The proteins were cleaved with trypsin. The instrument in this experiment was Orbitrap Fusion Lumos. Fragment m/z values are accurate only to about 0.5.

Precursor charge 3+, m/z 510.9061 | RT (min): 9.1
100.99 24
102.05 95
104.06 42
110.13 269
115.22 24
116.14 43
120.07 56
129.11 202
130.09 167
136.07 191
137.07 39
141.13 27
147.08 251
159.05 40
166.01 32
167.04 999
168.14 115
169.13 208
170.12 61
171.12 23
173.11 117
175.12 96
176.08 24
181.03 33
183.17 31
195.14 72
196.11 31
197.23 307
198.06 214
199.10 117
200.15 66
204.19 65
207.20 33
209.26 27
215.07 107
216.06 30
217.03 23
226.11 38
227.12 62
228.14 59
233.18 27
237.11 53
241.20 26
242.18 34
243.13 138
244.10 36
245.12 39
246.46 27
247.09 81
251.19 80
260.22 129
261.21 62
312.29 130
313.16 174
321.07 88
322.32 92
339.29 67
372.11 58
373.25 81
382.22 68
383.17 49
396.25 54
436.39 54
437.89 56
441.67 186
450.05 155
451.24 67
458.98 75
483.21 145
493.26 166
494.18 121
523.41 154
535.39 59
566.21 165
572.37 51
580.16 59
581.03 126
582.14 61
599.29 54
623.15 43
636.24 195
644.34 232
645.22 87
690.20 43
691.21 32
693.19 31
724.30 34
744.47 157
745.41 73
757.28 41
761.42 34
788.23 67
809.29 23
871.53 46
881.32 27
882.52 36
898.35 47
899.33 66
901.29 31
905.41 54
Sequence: (-17.03)-QMEDYHYAHLIK
Reliability: almost certain
Competing matches: none close
Modifications: cyclisation to pyroglutamate on the N-terminus
Molecular formula: C70H99N17O20S
Calculated monoisotopic mass: 1529.6973 Da
Error: -0.5 ppm
Cleavages seen: 7 of 11
Precursor neutral mass: 1529.696 Da
Order taken from the database: Q1-M2, D4-Y5, Y7-H9
Peak identities: 147.08 y(1) | 260.22 y(2) | 373.25 y(3) | 744.47 y(6) | 441.67 y(7)(2+) | 243.13 b(2) | 372.11 b(3) | 636.24 b(10)(2+) | 129.11 y(1)-H2O | 242.18 y(2)-H2O | 226.11 b(2)-NH3 | 215.07 a(2) | 104.06 Imm-M | 110.13 Imm-H | 136.07 Imm-Y | 745.41 y(6) iso1